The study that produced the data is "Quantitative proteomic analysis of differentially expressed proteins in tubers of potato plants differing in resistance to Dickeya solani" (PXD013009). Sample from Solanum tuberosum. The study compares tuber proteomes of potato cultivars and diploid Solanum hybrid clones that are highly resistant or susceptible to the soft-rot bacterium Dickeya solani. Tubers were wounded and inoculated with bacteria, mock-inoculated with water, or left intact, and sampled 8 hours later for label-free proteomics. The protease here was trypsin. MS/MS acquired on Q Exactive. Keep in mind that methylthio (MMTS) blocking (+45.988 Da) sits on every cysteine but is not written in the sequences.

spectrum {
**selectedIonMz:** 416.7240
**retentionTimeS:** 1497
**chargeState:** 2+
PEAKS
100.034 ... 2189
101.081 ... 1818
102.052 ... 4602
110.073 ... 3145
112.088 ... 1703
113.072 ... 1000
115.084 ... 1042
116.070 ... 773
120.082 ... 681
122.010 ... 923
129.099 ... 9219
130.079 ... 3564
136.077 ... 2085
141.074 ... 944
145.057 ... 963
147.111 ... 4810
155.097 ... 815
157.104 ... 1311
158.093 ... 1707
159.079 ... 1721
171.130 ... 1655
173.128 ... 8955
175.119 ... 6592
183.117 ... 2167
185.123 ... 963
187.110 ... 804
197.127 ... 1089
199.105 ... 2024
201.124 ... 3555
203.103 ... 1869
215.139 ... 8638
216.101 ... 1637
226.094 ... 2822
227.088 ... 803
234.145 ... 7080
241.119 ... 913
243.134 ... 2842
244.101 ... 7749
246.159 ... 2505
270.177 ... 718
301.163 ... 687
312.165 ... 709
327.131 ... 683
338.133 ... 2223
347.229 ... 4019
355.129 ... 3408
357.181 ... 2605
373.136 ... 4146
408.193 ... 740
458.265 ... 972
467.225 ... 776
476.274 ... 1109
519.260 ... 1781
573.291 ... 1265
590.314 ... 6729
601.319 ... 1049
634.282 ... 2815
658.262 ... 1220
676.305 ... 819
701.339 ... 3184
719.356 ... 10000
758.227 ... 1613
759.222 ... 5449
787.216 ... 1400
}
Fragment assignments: y1 = 147.111 | a2 = 215.139 | y2 = 234.145 | b2 = 243.134 | y3 = 347.229 | b3 = 357.181 | int(ENE) = 373.136 | y4-H2O = 458.265 | y4 = 476.274 | y5-NH3 = 573.291 | y5 = 590.314 | y6-H2O = 701.339 | y6 = 719.356
Proposed sequence: IENELSK
Match confidence: confident
Mods: none | Calculated mass: 831.4338 Da | Precursor mass error: -0.4 ppm | Bond coverage: 6 of 6 | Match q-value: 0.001 | Observed mass: 831.433 Da | Order taken from the database: none